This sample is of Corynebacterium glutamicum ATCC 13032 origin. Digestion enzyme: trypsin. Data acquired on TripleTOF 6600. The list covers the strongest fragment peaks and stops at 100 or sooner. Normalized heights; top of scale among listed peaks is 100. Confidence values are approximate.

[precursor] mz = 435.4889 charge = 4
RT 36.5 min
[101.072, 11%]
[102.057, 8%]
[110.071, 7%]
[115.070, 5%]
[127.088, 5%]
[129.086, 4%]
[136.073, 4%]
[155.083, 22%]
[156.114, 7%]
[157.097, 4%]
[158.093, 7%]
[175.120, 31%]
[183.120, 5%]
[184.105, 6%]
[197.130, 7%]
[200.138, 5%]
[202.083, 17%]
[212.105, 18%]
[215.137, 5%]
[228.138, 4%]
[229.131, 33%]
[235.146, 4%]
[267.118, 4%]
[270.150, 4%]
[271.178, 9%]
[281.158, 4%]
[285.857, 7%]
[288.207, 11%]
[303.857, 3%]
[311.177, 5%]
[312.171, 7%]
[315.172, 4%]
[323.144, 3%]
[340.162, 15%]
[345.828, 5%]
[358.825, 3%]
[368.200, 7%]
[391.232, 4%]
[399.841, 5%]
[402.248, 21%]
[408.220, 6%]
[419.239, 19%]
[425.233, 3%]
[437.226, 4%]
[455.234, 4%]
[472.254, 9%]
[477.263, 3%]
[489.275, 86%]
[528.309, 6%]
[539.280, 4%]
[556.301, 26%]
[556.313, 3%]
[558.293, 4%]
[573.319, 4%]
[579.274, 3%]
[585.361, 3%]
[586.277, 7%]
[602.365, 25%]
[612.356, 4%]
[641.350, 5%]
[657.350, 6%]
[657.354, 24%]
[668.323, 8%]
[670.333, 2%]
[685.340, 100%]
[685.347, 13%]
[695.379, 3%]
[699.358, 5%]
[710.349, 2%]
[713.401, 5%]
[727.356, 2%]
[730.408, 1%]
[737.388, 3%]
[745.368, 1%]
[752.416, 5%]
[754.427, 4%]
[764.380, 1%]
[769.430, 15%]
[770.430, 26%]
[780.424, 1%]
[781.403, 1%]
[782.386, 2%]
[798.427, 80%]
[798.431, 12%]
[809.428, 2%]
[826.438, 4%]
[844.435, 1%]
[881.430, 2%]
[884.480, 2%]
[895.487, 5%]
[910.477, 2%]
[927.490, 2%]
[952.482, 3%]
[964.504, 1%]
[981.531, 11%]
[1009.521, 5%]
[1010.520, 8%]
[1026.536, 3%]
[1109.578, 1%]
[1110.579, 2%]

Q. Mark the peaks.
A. 175.120 is y1 +R | 288.207 is y2 +L | 402.248 is y3 +N | 489.275 is y4 +S | 602.365 is y5 +L | 730.408 is y6 +Q | 419.239 is b3 +VYR | 556.301 is b4 +H | 685.340 is b5 +E | 798.427 is b6 +I | 895.487 is b7 +P | 952.482 is b8 +G | 1009.521 is b9 +G | 158.093 is y1-NH3 | 271.178 is y2-NH3 | 472.254 is y4-NH3 | 713.401 is y6-NH3 | 769.430 is y7-H2O | 770.430 is y7-NH3 | 826.438 is y8-H2O | 539.280 is b4-NH3 | 668.323 is b5-NH3 | 780.424 is b6-H2O | 781.403 is b6-NH3 | 235.146 is a2 | 528.309 is a4 | 657.350 is a5 | 981.531 is a9 | 127.088 is PG-CO internal | 155.083 is PG internal | 202.083 is SN internal | 212.105 is PGG internal | 340.162 is PGGQ internal | 586.277 is YRHE internal | 101.072 is imm(Q) | 102.057 is imm(E) | 110.071 is imm(H) | 136.073 is imm(Y)

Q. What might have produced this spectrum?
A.
#1 VYRHEIPGGQLSNLR, probability 0.99

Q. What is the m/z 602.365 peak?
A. That's y5 at m/z 602.365, in other words the last 5 residues (LSNLR), charge 1+.

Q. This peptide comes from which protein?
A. Pyruvate carboxylase (Cgl0689, H7C7K2), residues 830 to 844.

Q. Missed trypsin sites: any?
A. Missed sites: 1, after R3.